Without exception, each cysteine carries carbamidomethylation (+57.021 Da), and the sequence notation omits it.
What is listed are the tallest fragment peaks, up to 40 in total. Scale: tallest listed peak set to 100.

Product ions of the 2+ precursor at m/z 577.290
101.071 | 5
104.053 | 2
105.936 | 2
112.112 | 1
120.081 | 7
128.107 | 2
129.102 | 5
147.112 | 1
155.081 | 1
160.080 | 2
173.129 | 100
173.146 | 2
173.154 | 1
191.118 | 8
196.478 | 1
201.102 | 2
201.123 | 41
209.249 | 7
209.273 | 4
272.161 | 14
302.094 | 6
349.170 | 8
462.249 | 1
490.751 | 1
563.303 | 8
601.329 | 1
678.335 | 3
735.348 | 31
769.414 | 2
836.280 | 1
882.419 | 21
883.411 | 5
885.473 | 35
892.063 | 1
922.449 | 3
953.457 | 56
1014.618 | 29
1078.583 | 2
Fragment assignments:
- y1 +K, 147.112
- y3 +SD, 349.170
- y4 +L, 462.249
- y5 +T, 563.303
- y6 +D, 678.335
- y7 +G, 735.348
- y8 +F, 882.419
- y9 +A, 953.457
- b2 +TV, 201.123
- b3 +A, 272.161
- y1-H2O, 129.102
- a2, 173.129
- F immonium, 120.081
Proposed peptide: TVAFGDTLSDK
Match probability: 99%
Other possibilities: -
Chemical formula: C50H80N12O19
Explained intensity: 70%
Cleavages seen: 8 of 10
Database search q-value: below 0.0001
Protein match: Peptidase M24 family protein (BSQ49_08325, A0A3Q8CCN5)
Residues: 238-248
Order not fixed by the main ion series: T1-V2, S9-D10

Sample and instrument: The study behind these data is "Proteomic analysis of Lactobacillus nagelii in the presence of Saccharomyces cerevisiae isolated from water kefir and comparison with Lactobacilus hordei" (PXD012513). Label-free proteomics of water kefir lactic acid bacteria (Lactobacillus nagelii and Lactobacillus hordei) grown alone or in co-culture with Saccharomyces cerevisiae, to predict metabolic exchange between bacteria and yeast. Cultures were grown in water kefir medium for 10 h in triplicate; this dataset holds a single-culture L. hordei run. Recorded for this sample: organism: Liquorilactobacillus hordei; strain: TMW 1.1822; material: whole culture cells; treatment: none (single culture); time: 10 hour; medium: water kefir medium. Peptides were produced with trypsin as the protease. Instrument and fragmentation method: Q Exactive HF, HCD.